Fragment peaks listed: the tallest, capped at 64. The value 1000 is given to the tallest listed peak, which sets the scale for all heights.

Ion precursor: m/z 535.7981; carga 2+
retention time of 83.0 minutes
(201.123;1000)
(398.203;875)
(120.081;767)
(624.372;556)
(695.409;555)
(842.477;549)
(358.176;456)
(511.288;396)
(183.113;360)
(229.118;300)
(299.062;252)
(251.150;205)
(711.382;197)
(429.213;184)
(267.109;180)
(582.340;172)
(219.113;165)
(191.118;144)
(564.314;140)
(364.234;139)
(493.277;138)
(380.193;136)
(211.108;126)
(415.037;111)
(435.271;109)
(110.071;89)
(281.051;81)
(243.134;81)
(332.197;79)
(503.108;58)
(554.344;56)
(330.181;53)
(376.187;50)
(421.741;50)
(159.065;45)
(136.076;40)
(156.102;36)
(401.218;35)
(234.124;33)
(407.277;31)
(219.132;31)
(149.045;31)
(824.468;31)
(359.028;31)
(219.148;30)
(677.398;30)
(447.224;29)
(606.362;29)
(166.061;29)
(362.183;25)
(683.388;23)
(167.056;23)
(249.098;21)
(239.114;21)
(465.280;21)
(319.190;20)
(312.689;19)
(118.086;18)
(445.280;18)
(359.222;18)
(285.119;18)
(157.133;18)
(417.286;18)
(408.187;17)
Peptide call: EVFALIHEL
Posterior probability: 99%
Modifications: none; Molecular formula: C51H79N11O14; Theoretical neutral mass: 1069.5808 Da; Precursor mass error: +0.8 ppm; Explained intensity: 78%; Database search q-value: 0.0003; Protein match: HMG domain-containing protein 3 (HMGXB3, Q12766); Location: 708-716; Protein's organism: Homo sapiens
Explained peaks: 110.071: H immonium | 120.081: F immonium | 191.118: internal FA-CO | 201.123: a2 | 211.108: b2-H2O | 219.113: internal FA | 229.118: b2 | 239.114: internal HE-CO | 243.134: y2-H2O | 249.098: internal HE-H2O | 251.150: internal IH | 267.109: internal HE | 312.689: y5^2+ | 332.197: internal FAL | 358.176: b3-H2O | 364.234: internal LIH | 376.187: b3 | 380.193: y3-H2O | 398.203: y3 | 421.741: y7^2+ | 429.213: b4-H2O | 435.271: internal ALIH | 445.280: internal FALI | 447.224: b4 | 493.277: y4-H2O | 511.288: y4 | 606.362: y5-H2O | 624.372: y5 | 677.398: y6-H2O | 695.409: y6 | 824.468: y7-H2O | 842.477: y7

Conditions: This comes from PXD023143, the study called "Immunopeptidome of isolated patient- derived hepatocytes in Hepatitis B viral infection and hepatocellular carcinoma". Sampled organism(s): Homo sapiens. Sample details: extract: HLA-I bound peptides (immunoprecipitation). No enzymatic digestion preceded the measurement of these peptides. Spectra were recorded on Orbitrap Fusion Lumos using HCD fragmentation.